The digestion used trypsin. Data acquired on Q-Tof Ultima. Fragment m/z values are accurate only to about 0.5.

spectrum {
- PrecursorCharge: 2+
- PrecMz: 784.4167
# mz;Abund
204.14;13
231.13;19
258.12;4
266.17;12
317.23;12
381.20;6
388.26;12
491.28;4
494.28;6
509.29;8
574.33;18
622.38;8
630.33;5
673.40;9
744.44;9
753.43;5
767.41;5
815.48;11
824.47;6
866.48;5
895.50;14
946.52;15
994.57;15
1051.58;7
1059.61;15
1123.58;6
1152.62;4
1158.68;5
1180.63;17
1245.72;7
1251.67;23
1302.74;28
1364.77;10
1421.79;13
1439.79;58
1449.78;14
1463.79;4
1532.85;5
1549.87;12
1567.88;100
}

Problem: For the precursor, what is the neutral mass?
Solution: 1566.819 Da, which is the difference m/z − 1.00728 multiplied by 2.

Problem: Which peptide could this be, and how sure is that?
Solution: KHGSVIMAAVGEAIGK (0.99)

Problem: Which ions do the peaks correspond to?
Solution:
y2	204.14
b2	266.17
y3	317.23
y4	388.26
b5-H2O	491.28
b5	509.29
y6	574.33
b6	622.38
y7	673.40
y8	744.44
b7	753.43
y9	815.48
b8	824.47
b9	895.50
y10	946.52
b10	994.57
b11	1051.58
y11	1059.61
a12	1152.62
y12	1158.68
b12	1180.63
y13	1245.72
b13	1251.67
y14	1302.74
b14	1364.77
b15	1421.79
y15	1439.79

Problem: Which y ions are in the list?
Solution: y2, y3, y4, y6, y7, y8, y9, y10, y11, y12, y13, y14 and y15.